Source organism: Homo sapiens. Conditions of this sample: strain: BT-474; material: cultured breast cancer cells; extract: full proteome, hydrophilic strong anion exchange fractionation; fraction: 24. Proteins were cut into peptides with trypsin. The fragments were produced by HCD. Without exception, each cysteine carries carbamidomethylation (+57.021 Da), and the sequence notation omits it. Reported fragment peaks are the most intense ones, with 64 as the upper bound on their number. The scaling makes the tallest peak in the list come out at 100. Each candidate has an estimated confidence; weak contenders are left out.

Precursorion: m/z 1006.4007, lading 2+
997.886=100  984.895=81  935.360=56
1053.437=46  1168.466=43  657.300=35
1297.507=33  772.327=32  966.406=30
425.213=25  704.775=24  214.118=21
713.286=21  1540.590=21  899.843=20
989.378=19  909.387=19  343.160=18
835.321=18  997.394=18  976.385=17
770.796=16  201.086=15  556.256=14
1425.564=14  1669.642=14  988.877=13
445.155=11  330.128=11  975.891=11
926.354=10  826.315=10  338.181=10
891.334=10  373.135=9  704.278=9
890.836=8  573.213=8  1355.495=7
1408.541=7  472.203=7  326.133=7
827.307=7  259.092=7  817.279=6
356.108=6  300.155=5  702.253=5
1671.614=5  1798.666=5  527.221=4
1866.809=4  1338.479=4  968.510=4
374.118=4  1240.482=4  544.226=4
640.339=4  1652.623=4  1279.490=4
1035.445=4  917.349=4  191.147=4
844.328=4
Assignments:
m/z 338.181: y2 +YR
m/z 425.213: y3 +S
m/z 556.256: y4 +M
m/z 657.300: y5 +T
m/z 772.327: y6 +D
m/z 909.387: y7 +H
m/z 966.406: y8 +G
m/z 1053.437: y9 +S
m/z 527.221: y9++
m/z 1168.466: y10 +D
m/z 1297.507: y11 +E
m/z 1425.564: y12 +Q
m/z 713.286: y12++
m/z 1540.590: y13 +D
m/z 770.796: y13++
m/z 1669.642: y14 +E
m/z 835.321: y14++
m/z 1798.666: y15 +E
m/z 899.843: y15++
m/z 935.360: y16++ +A
m/z 214.118: b2 +(carb)-VA
m/z 343.160: b3 +E
m/z 472.203: b4 +E
m/z 844.328: b7 +DQE
m/z 1355.495: b12
m/z 1279.490: y11-H2O
m/z 1408.541: y12-NH3
m/z 704.278: y12-H2O++
m/z 704.775: y12-NH3++
m/z 890.836: y15-H2O++
m/z 891.334: y15-NH3++
m/z 926.354: y16-H2O++
m/z 826.315: b7-H2O
m/z 827.307: b7-NH3
m/z 1338.479: b12-NH3
m/z 997.394: precursor-H2O++
m/z 997.886: precursor-NH3++
m/z 201.086: internal AE
m/z 259.092: internal EE
m/z 330.128: internal AEE
m/z 356.108: internal EED-H2O
m/z 373.135: internal EDQ
m/z 374.118: internal EED
m/z 445.155: internal AEED
Proposed peptides: {"(carb)-VAEEDQEDSGHDTMSYR": "99%"}
Mods: carbamylation on the N-terminus
Molecular formula: C79H118N24O36S
Calculated mass: 2010.7861 Da
Bond coverage: 15 of 16
Species: Homo sapiens